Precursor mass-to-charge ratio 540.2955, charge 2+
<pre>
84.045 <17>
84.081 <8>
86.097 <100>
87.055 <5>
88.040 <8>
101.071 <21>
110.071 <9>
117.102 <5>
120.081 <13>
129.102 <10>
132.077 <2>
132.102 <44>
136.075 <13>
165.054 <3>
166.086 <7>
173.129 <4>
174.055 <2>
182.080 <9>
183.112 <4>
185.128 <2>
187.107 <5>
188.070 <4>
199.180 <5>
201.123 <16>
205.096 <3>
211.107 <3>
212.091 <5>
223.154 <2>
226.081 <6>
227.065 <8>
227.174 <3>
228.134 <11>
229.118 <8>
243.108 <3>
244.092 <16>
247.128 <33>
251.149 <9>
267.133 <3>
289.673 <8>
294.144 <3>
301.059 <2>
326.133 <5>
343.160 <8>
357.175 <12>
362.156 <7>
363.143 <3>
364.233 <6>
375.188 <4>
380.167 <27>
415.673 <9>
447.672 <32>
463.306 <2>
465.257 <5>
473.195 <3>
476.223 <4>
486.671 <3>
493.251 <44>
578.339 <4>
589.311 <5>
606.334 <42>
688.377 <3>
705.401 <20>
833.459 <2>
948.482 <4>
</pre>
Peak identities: y1 132.102 | y2 247.128 | y3 375.188 | b2 243.108 | b3 380.167 | b4 493.251 | b5 606.334 | b6 705.401 | b7 833.459 | b8 948.482 | y2-H2O 229.118 | y3-H2O 357.175 | b2-NH3 226.081 | b3-H2O 362.156 | b3-NH3 363.143 | b4-NH3 476.223 | b5-NH3 589.311 | b6-NH3 688.377 | a1 87.055 | a4 465.257 | a5 578.339 | int(LI-CO) 199.180 | int(HL-CO) 223.154 | int(LI) 227.174 | int(VQ) 228.134 | int(QD) 244.092 | int(HL) 251.149 | int(VQD) 343.160 | int(HLI) 364.233 | int(HLIV) 463.306 | imm(Q-NH3) 84.045 | imm(L/I) 86.097 | imm(D) 88.040 | imm(Q) 101.071 | imm(H) 110.071
Putative peptide: NQHLIVQDL (0.99)
Calculated mass: 1078.5771 Da; Mass error: -0.6 ppm; Matched intensity: 72%; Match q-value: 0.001; Taxon: Homo sapiens; Precursor neutral mass: 1078.576 Da; Order not fixed by the main ion series: N1-Q2

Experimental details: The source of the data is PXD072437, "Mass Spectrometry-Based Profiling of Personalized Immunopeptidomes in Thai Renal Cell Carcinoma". Taxon: Homo sapiens. Sample details: material: kidney tumour tissue; clinical group: renal cell carcinoma; extract: HLA class I immunopeptides (W6/32 immunoprecipitation); fraction: 4. These are peptides measured without any protease digest. Tandem mass spectra were obtained on Q Exactive HF.